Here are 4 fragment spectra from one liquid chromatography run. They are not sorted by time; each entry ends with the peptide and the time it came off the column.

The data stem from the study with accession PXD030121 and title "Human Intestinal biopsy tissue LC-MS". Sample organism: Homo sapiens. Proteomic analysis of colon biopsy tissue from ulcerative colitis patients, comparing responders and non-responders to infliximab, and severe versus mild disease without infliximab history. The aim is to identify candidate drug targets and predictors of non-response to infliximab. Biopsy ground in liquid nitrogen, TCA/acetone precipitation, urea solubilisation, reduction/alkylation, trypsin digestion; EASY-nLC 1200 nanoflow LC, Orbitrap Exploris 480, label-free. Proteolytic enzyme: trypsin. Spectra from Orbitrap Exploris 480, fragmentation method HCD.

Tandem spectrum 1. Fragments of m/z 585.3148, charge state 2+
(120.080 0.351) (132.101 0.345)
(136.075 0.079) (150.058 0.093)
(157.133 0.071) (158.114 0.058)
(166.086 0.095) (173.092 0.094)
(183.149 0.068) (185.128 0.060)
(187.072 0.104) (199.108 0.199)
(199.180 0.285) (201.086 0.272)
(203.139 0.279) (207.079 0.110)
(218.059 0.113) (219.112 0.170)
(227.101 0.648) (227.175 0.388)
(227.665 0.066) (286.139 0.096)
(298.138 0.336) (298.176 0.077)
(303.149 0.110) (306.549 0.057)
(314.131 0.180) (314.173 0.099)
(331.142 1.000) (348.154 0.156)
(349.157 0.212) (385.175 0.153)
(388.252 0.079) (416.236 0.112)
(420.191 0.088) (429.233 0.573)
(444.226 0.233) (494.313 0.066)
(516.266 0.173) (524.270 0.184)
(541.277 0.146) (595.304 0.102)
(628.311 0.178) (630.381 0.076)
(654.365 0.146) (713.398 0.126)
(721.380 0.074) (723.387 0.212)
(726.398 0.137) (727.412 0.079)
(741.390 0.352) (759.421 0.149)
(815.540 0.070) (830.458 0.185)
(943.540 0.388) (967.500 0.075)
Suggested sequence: C[+57.0215]GLLPISPEAL [0.99]
Fragment matches: 132.101 (y1), 185.128 (y2-H2O), 203.139 (y2), 218.059 (b2), 298.138 (PEA internal), 298.176 (PIS internal), 303.149 (a3), 314.131 (SPE internal), 314.173 (y3-H2O), 331.142 (b3), 429.233 (y4), 444.226 (b4), 516.266 (y5), 524.270 (PISPE internal), 541.277 (b5), 595.304 (PISPEA internal), 654.365 (b6), 713.398 (a7), 723.387 (b7-H2O), 726.398 (y7), 741.390 (b7), 967.500 (b9)
RT: 82.7 min

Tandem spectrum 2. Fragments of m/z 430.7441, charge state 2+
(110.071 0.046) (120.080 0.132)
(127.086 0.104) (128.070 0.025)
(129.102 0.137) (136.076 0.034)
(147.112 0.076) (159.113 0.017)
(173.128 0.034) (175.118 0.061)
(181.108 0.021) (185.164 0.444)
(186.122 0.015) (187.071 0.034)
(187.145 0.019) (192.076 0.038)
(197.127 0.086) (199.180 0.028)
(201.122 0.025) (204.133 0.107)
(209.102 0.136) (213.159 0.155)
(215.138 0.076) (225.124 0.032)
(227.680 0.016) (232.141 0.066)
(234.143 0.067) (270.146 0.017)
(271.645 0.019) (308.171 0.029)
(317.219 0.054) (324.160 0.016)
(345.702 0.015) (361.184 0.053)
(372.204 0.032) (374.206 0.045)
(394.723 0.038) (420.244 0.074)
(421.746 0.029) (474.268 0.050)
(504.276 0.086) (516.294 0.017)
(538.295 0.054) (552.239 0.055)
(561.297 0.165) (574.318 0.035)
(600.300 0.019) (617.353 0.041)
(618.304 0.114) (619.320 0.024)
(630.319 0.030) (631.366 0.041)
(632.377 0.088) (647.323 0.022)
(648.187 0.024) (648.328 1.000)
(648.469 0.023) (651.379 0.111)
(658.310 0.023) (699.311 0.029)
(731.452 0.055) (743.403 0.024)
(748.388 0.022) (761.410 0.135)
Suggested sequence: VLSSIEGR [0.99]
Fragment matches: 173.128 (LS-CO internal), 175.118 (y1), 185.164 (a2), 187.071 (EG internal), 201.122 (LS internal), 213.159 (b2), 232.141 (y2), 361.184 (y3), 372.204 (y7-H2O++), 474.268 (y4), 561.297 (y5), 630.319 (y6-H2O), 648.328 (y6), 743.403 (y7-H2O), 761.410 (y7)
RT: 14.8 min

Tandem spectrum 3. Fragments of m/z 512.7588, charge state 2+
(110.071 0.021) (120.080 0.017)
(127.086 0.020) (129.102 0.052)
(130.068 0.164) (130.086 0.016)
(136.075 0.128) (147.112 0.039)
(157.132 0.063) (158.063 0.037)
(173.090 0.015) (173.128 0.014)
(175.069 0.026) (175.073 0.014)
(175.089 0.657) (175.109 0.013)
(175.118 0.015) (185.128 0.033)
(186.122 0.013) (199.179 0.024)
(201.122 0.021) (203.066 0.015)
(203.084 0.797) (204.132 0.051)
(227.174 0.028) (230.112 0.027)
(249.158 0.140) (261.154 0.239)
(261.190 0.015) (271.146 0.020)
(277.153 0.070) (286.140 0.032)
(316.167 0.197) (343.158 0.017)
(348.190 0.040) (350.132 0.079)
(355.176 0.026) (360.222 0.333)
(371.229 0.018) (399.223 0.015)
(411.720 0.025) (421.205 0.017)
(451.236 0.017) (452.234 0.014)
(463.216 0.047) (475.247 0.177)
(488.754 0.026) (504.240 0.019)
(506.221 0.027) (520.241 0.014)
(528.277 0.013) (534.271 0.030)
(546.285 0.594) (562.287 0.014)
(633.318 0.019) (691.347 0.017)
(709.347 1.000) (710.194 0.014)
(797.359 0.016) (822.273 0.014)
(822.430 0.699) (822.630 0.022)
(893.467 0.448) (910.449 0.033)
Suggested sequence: MALYADVGGK [0.99]
Fragment matches: 129.102 (y1-H2O), 130.086 (y1-NH3), 136.075 (immonium Y), 147.112 (y1), 157.132 (AL-CO internal), 175.089 (a2), 185.128 (AL internal), 186.122 (y2-H2O), 203.084 (b2), 204.132 (y2), 249.158 (LY-CO internal), 261.154 (y3), 277.153 (LY internal), 286.140 (ADV internal), 316.167 (b3), 343.158 (ADVG internal), 348.190 (ALY internal), 350.132 (YAD internal), 355.176 (y7++), 360.222 (y4), 411.720 (y8++), 463.216 (LYAD internal), 475.247 (y5), 504.240 (precursor-NH3++), 528.277 (y6-H2O), 546.285 (y6), 709.347 (y7), 822.430 (y8), 893.467 (y9)
RT: 30.8 min

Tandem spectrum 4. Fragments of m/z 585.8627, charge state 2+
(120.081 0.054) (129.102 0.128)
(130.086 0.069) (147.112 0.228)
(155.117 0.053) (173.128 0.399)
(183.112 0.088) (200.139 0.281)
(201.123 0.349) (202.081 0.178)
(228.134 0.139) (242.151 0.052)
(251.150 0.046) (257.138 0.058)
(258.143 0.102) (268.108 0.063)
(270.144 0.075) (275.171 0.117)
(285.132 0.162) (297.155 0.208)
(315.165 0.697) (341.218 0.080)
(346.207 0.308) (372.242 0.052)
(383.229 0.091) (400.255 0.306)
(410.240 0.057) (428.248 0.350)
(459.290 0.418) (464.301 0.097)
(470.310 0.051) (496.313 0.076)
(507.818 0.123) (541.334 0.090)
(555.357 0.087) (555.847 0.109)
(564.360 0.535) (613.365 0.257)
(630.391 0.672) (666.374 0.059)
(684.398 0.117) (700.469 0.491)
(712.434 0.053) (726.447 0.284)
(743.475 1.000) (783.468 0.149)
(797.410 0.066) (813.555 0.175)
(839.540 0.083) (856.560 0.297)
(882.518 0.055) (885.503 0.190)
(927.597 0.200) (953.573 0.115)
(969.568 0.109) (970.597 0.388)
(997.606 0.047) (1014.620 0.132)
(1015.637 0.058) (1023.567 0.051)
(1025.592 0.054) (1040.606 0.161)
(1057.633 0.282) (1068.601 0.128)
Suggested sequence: LSNLIK[+43.0058]LAQK [0.90]
Fragment matches: 129.102 (y1-H2O), 130.086 (y1-NH3), 147.112 (y1), 173.128 (a2), 183.112 (b2-H2O), 200.139 (NL-CO internal), 201.123 (b2), 202.081 (SN internal), 228.134 (NL internal), 258.143 (y2-NH3), 275.171 (y2), 297.155 (b3-H2O), 315.165 (b3), 341.218 (NLI internal), 346.207 (y3), 372.242 (y6++), 400.255 (a4), 410.240 (b4-H2O), 428.248 (b4), 459.290 (y4), 541.334 (b5), 613.365 (y5-NH3), 630.391 (y5), 712.434 (b6), 726.447 (y6-NH3), 743.475 (y6), 839.540 (y7-NH3), 856.560 (y7), 953.573 (y8-NH3), 970.597 (y8), 1040.606 (y9-NH3), 1057.633 (y9)
RT: 48.0 min